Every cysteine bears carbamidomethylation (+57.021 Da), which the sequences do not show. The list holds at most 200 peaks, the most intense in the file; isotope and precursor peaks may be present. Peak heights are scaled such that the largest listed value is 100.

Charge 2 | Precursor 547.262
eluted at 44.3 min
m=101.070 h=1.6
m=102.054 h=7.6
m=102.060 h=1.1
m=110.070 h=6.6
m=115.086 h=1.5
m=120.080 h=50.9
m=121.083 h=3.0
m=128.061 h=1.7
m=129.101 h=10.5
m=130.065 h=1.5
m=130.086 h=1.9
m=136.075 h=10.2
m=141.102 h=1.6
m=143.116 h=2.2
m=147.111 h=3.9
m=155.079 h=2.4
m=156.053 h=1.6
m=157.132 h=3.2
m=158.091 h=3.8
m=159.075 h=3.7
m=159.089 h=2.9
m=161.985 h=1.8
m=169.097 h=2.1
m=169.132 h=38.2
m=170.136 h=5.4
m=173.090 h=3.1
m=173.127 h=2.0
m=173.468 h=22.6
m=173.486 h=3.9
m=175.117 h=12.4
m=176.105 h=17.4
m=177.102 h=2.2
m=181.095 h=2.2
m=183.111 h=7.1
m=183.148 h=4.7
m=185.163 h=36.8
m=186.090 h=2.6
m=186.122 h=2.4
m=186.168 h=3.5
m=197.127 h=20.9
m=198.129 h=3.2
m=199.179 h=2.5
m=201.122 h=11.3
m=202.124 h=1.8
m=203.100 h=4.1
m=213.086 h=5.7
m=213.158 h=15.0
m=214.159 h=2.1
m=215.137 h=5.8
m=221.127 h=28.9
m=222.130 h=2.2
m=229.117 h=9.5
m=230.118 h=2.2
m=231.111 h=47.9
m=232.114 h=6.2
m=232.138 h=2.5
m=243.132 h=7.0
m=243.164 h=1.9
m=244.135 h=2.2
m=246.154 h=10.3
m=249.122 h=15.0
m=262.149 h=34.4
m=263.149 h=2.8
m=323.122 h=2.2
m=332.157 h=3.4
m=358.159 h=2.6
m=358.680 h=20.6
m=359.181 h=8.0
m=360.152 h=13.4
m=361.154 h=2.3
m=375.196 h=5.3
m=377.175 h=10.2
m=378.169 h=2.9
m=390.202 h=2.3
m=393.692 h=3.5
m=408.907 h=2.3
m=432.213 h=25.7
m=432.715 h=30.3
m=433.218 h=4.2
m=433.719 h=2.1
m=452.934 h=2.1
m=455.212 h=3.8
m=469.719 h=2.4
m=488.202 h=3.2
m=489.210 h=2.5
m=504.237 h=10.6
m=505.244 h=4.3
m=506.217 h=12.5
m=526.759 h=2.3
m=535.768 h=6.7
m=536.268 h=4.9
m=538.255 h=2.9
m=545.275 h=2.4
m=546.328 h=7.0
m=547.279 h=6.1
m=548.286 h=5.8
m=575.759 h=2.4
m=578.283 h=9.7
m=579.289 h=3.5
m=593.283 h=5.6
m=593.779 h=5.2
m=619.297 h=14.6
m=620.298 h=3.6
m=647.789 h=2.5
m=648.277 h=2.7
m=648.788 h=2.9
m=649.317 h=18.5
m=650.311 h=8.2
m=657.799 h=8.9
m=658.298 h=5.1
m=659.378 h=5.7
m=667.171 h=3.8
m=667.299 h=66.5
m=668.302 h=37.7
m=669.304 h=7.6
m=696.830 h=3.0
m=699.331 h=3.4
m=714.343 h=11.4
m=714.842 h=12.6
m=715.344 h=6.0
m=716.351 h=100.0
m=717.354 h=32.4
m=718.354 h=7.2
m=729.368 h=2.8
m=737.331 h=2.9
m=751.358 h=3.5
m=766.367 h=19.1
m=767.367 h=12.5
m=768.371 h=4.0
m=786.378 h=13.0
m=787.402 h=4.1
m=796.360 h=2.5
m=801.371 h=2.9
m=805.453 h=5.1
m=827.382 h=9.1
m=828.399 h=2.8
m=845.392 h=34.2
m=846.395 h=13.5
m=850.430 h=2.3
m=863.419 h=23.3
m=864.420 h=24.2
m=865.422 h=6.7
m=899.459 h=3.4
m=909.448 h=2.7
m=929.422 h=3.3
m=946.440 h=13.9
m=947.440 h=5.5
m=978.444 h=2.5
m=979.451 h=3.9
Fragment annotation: 102.05 = immonium E, 120.08 = immonium F, 121.08 = immonium F isotope, 158.09 = y1-NH3, 175.12 = y1, 221.13 = a2, 222.13 = a2 isotope, 231.11 = b2-H2O, 232.11 = b2-H2O isotope, 249.12 = b2, 262.15 = y2, 358.16 = int LED, 358.68 = y6²⁺, 359.18 = y6²⁺ isotope, 360.15 = b3-H2O, 361.15 = b3-H2O isotope, 377.18 = y3, 455.21 = int PLED, 488.20 = y4-H2O, 506.22 = y4, 538.26 = precursor-H2O²⁺, 619.30 = y5, 620.30 = y5 isotope, 699.33 = b6-H2O, 716.35 = y6, 717.35 = y6 isotope, 718.35 = y6 2nd isotope, 827.38 = y7-H2O, 845.39 = y7, 846.40 = y7 isotope, 929.42 = y8-NH3, 946.44 = y8, 947.44 = y8 isotope
Candidate peptides:
1. FTEPLEDSR 99%
Modified residues: none
Theoretical neutral mass: 1092.5088 Da
Bonds covered: 8 of 8
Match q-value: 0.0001
Neutral mass: 1092.509 Da
Probable co-eluting peptide: LDPVYEEAR/2 at m/z 546.27, with 229.12 = b2, 246.15 = y2, 375.20 = y3, 504.24 = y4, 667.30 = y5, 766.37 = y6, 863.42 = y7, 978.44 = y8

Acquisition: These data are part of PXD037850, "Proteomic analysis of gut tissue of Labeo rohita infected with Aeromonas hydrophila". Sample from Labeo rohita. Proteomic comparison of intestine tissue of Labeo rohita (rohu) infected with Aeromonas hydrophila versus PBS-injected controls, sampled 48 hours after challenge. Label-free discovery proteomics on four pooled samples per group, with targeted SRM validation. The sample: material: intestine tissue; treatment: vehicle (PBS injection); time: 48 hours post infection. Cleavage enzyme: trypsin. For these measurements the instrument was Orbitrap Fusion and fragmentation was done by HCD.